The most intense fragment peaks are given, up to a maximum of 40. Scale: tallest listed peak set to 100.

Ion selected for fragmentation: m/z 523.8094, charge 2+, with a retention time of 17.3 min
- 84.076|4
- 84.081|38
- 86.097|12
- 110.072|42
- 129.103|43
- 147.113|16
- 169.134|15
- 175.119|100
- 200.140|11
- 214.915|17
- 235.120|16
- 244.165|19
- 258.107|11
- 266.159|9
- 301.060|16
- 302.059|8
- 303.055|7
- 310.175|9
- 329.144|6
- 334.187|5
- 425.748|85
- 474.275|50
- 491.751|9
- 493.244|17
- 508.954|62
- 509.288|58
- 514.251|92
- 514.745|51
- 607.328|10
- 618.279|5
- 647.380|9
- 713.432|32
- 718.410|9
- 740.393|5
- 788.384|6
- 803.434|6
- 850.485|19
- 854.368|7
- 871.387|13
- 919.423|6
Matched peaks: 147.113 = y1 +K | 244.165 = y2 +P | 713.432 = y6 | 850.485 = y7 +H | 425.748 = y7²⁺ | 474.275 = y8²⁺ +P | 334.187 = b3 +VPH | 129.103 = y1-H2O | 169.134 = a2 | 84.081 = imm. K-NH3 | 86.097 = imm. L/I | 110.072 = imm. H
Candidate sequences:
- VPHKLNNPK, secure, 99%
Modified residues: none
Molecular formula: C47H79N15O12
Bond coverage: 5 of 8
From protein: U5 small nuclear ribonucleoprotein 200 kDa helicase (Snrnp200, Q6P4T2)
Location: 1875-1883

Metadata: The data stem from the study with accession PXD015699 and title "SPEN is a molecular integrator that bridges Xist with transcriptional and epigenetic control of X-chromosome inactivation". Species: Mus musculus. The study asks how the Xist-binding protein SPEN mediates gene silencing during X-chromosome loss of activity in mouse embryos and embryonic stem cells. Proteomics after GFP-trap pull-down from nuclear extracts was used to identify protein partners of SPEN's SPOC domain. Sample conditions: material: nuclear extract; extract: GFP-trap immunoprecipitate. Digestion: trypsin. Precursors were fragmented using HCD; instrument: Q Exactive HF-X.